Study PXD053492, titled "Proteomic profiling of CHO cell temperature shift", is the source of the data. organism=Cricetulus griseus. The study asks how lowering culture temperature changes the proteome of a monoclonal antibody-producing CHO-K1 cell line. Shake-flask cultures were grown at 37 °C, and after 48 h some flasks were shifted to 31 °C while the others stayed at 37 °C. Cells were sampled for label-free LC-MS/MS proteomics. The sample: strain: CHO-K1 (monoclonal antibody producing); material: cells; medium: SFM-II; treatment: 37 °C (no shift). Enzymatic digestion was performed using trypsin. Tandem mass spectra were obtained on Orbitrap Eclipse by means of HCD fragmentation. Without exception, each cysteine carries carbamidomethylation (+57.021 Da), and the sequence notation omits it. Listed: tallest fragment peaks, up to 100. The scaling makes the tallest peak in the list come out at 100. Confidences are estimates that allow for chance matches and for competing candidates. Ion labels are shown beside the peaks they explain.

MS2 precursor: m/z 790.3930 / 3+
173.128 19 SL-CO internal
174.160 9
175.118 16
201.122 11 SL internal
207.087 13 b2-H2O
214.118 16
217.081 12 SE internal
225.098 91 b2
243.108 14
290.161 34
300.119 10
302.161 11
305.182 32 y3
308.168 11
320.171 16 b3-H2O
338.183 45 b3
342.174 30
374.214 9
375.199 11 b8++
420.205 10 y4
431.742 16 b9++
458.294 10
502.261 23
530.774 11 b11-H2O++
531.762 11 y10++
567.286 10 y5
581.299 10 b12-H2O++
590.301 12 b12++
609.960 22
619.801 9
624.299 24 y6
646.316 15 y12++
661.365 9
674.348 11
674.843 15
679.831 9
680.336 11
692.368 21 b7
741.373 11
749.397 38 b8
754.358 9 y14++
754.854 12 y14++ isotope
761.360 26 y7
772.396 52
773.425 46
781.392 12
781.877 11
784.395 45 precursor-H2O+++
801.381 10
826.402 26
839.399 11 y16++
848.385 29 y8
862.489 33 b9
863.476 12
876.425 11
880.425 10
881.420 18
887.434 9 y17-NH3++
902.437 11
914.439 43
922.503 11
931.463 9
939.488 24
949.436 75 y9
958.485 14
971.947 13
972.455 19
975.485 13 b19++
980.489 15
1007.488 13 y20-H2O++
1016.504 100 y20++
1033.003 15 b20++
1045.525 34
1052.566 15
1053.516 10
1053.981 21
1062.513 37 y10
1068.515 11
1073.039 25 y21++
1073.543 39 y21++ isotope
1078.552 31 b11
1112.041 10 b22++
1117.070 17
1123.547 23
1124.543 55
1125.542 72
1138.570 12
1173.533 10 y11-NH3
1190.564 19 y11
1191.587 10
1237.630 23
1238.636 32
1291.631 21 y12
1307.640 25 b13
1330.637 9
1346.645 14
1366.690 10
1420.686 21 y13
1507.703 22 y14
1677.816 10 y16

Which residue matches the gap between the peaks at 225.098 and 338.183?
The two peaks differ by 113.085; this matches leucine or isoleucine (L/I), residue mass 113.084.

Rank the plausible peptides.
HSLPSGLGLSETQITSHGFDGTK
Match confidence: 0.99
Next best: none

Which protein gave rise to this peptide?
Arfaptin-1 isoform X1 (Arfip1, A0A9J7F6V8), residues 35 to 57.

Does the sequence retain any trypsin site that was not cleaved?
No, none.

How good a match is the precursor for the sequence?
That is an error of -3.7 ppm, since the calculated m/z is 790.3959.